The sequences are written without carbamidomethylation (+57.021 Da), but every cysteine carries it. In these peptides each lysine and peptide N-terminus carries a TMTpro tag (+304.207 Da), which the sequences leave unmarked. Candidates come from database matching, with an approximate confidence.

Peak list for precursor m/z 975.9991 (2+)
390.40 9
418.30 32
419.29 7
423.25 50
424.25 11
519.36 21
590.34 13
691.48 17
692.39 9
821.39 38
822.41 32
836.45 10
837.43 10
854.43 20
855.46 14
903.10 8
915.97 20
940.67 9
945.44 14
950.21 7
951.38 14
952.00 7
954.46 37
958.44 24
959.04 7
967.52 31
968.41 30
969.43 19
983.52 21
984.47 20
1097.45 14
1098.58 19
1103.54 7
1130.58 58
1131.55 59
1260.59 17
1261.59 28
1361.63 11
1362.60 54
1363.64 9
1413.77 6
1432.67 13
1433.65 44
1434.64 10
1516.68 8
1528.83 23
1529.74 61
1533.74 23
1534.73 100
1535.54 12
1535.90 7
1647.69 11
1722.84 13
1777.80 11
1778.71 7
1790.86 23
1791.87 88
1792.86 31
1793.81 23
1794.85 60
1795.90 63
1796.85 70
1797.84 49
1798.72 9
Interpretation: LTATYEFPWDFTR
Probability correct: 0.99
Modified residues: only the fixed ones
Elemental formula: C87[13C]7H132N18[15N]2O25
Precursor error: -0.6 ppm
Explained intensity: 29%
Bonds covered: 9 of 12
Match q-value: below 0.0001
Taxon: Streptomyces formicae
Neutral mass: 1949.984 Da
Order not shown by the fragments: P8-W9, F11-R13
Explained peaks: 390.40 (a1) | 418.30 (b1) | 419.29 (b1 M+1) | 423.25 (y3) | 424.25 (y3 M+1) | 519.36 (b2) | 590.34 (b3) | 691.48 (b4) | 692.39 (b4 M+1) | 821.39 (y6) | 836.45 (b5-H2O) | 837.43 (b5-NH3) | 854.43 (b5) | 855.46 (b5 M+1) | 951.38 (y7-NH3) | 983.52 (b6) | 1097.45 (y8) | 1130.58 (b7) | 1260.59 (y9) | 1361.63 (y10) | 1413.77 (b9) | 1432.67 (y11) | 1516.68 (y12-NH3) | 1528.83 (b10) | 1533.74 (y12)

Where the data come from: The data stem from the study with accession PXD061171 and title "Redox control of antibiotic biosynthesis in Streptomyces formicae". The sample was sourced from Streptomyces formicae. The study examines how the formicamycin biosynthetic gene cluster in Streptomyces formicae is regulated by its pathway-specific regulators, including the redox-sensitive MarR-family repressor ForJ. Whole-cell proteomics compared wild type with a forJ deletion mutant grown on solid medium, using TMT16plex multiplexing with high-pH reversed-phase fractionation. Recorded for this sample: material: whole-cell biomass; medium: SFM agar; time: 5 days growth. Cleavage enzyme: trypsin. For these measurements the instrument was Orbitrap Eclipse and fragmentation was done by CID. Low-resolution MS/MS; allow 0.5 m/z on fragment masses.